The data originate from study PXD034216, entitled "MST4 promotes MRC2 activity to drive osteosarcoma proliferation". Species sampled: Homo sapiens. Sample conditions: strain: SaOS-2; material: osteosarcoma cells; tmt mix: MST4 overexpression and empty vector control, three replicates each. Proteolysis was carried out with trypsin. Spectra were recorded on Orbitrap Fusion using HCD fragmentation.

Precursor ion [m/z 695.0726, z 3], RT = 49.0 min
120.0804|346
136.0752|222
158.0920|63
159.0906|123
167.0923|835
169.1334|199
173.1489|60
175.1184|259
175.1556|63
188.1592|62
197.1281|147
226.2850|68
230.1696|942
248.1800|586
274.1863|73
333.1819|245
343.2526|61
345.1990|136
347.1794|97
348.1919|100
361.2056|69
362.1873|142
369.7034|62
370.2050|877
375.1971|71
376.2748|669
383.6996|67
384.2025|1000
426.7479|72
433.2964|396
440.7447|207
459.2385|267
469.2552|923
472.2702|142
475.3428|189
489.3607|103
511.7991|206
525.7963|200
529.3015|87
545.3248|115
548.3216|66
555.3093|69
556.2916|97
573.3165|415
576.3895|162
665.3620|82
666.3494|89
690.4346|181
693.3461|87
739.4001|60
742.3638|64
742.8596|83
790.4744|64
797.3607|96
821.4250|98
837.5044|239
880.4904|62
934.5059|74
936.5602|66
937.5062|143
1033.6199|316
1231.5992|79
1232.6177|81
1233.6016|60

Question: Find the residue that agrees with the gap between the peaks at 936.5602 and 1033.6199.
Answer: Taking the difference yields 97.0597, in agreement with proline (P), residue mass 97.0528.

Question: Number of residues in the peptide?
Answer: Residue count: 15.

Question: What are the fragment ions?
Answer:
120.0804	imm F
169.1334	int PV-CO
197.1281	int PV
230.1696	cleaved tag
375.1971	b5-H2O 2+
376.2748	y1
384.2025	b5 2+
440.7447	b6 2+
469.2552	b7 2+
472.2702	b3
475.3428	y2
525.7963	b8 2+
545.3248	a4
555.3093	b4-H2O
556.2916	b4-NH3
573.3165	b4
576.3895	y3
690.4346	y4
837.5044	y5
936.5602	y6
937.5062	b7
1033.6199	y7

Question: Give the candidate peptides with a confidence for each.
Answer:
1) (+229.16)-GGQTH(+57.02)LGLPVFNTVK(+229.16)	fairly confident

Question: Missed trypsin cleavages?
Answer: None present.